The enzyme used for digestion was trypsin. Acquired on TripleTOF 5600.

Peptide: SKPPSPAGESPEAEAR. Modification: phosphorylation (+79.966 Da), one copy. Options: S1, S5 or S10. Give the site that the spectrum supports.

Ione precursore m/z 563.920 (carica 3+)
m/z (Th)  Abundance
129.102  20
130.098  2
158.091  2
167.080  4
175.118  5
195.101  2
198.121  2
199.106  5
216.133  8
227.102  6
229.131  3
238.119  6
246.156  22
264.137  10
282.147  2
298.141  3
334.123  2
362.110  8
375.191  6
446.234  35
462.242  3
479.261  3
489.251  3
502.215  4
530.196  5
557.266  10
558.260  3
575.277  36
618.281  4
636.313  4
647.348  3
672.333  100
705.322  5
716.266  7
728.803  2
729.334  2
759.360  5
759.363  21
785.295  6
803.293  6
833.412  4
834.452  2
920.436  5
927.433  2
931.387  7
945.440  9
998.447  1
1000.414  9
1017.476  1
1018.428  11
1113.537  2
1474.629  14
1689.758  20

Position of the modification: S5. Written out: SKPPS(ph)PAGESPEAEAR. Ion evidence (b2 at 216.133 and y14 at 1474.629) fits S5, not S1. y7 at 759.363, b9 at 931.387 and y9 at 945.440 can be matched with the modification on S5, but not with it on S10.

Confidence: probable
Interpreted peaks: {"175.118": "y1", "246.156": "y2", "446.234": "y4", "575.277": "y5", "672.333": "y6", "759.363": "y7", "945.440": "y9", "1113.537": "y11", "557.266": "y11++", "1474.629": "y14", "216.133": "b2", "931.387": "b9", "1018.428": "b10", "158.091": "y1-NH3", "229.131": "y2-NH3", "558.260": "y5-NH3", "927.433": "y9-H2O", "998.447": "y10-H2O", "728.803": "y14-H2O++", "198.121": "b2-H2O", "199.106": "b2-NH3", "479.261": "b5-H3PO4", "647.348": "b7-H3PO4", "833.412": "b9-H3PO4", "920.436": "b10-H3PO4", "1000.414": "b10-H2O", "1689.758": "prec", "227.102": "int PE", "298.141": "int PEA", "362.110": "int PPS(ph)"}